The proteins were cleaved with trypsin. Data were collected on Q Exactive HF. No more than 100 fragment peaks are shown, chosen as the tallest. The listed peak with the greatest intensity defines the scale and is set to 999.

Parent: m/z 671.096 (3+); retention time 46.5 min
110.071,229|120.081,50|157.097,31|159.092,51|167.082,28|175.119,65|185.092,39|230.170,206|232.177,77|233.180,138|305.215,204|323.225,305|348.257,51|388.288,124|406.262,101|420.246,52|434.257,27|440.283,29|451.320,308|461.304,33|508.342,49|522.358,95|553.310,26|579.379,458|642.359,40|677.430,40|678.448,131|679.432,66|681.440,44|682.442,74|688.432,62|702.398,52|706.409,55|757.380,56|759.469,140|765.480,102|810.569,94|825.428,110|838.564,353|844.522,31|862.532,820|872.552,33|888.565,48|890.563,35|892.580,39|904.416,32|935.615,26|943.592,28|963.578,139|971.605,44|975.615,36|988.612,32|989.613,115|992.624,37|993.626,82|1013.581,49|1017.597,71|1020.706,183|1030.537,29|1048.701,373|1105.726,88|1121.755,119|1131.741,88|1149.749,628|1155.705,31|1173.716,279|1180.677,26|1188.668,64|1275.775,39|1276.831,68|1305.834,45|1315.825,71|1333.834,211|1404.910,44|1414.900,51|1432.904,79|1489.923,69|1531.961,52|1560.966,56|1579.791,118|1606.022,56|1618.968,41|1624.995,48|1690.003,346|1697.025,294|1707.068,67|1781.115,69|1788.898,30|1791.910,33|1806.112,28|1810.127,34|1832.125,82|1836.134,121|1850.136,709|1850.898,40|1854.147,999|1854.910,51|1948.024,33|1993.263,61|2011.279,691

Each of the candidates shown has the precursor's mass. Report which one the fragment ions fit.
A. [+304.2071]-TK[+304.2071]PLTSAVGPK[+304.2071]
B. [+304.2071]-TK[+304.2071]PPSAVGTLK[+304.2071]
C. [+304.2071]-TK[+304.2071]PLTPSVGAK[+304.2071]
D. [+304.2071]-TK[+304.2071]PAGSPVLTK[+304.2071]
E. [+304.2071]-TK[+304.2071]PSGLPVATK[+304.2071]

Pick C, [+304.2071]-TK[+304.2071]PLTPSVGAK[+304.2071].

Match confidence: high
Assignments: tag ion 305.215; b(1) 406.262; y(1) 451.320; y(2) 522.358; y(3) 579.379; y(4) 678.448; y(5) 765.480; a(2) 810.569; b(2) 838.564; y(6)-H2O 844.522; y(6) 862.532; b(3) 935.615; y(7) 963.578; a(4) 1020.706; b(4) 1048.701; a(5) 1121.755; b(5)-H2O 1131.741; b(5) 1149.749; y(9)-H2O 1155.705; y(9) 1173.716; a(7) 1305.834; b(7)-H2O 1315.825; b(7) 1333.834; a(8) 1404.910; b(8)-H2O 1414.900; b(8) 1432.904; b(9) 1489.923; b(10) 1560.966; y(10) 1606.022; p 2011.279